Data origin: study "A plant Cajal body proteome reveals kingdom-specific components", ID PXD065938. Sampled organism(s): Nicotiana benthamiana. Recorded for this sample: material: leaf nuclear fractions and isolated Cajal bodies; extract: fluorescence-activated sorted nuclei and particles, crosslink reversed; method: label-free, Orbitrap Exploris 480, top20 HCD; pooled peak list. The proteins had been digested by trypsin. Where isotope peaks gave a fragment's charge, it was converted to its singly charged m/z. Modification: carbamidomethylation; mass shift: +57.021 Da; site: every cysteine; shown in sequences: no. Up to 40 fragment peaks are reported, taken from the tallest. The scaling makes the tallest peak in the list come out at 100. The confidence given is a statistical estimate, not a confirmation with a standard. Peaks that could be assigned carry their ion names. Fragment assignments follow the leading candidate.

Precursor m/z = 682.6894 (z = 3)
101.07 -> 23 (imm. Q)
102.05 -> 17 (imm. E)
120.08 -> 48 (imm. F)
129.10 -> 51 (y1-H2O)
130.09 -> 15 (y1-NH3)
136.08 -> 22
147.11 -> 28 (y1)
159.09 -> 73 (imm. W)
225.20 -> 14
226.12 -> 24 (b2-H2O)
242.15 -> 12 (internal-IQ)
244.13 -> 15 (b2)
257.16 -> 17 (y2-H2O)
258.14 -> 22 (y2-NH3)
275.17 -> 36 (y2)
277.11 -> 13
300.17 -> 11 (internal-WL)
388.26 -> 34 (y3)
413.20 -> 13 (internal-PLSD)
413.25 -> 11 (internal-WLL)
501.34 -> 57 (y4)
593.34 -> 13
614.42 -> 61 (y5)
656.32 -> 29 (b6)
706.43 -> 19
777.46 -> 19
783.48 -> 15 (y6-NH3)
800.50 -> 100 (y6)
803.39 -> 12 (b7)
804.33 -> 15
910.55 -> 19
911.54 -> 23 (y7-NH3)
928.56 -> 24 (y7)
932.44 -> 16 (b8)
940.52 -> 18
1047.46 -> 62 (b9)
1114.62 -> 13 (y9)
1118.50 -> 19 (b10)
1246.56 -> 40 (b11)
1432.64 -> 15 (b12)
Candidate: DKPLSDFEDAQWLLIQK [firm]
Mods: none
Theoretical neutral mass: 2045.0470 Da
Matched intensity: 86%
Cleavages seen: 12 of 16
Precursor neutral mass: 2045.046 Da